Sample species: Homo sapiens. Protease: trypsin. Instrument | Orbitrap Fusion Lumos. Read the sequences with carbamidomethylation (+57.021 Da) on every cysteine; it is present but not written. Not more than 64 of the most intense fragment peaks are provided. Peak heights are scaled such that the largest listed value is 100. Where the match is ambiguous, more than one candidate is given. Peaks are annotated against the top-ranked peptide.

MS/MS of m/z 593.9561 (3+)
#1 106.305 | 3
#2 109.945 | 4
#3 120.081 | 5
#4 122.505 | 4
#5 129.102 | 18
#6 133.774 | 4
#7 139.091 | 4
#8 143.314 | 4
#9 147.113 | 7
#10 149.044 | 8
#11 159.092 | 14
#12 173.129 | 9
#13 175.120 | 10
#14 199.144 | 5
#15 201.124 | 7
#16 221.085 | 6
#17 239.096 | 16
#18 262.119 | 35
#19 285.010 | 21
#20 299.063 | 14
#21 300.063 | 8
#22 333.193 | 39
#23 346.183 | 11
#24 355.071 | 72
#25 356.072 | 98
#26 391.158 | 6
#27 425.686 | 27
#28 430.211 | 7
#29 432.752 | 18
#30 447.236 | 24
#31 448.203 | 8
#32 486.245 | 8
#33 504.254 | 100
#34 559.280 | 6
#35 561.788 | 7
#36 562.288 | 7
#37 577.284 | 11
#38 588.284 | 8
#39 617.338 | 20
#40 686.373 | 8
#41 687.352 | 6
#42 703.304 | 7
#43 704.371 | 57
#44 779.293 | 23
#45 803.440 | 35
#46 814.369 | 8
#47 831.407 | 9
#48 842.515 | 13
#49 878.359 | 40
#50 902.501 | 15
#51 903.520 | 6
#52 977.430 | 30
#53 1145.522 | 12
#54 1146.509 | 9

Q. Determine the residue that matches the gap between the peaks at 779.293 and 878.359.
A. Subtraction gives 99.066, which matches the residue mass of valine (V) (99.068).

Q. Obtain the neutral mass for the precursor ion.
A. Evaluating 3 × (m/z − 1.00728) gives 1778.846 Da.

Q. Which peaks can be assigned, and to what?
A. y1 +R (175.12) | y3 +GN (346.18) | y4 +T (447.24) | y5 +G (504.25) | y6 +L (617.34) | y7 +S (704.37) | y8 +V (803.44) | y9 +V (902.50) | b7 (779.29) | b8 +V (878.36) | b9 +V (977.43) | y4-NH3 (430.21) | y5-H2O (486.25) | y7-NH3 (687.35) | b11-H2O (1145.52) | b11-NH3 (1146.51) | parent-NH3+++ (588.28) | internal-SL-CO (173.13) | internal-VV (199.14) | internal-SL (201.12)

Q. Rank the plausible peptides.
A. KDSEDM(ox)GVVVSLGTGNR
Probability: 99%

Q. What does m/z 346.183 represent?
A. The ion y3 gives the peak at m/z 346.183; it corresponds to the last 3 residues (GNR), charge 1+.

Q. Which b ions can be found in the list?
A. b7, b8 and b9.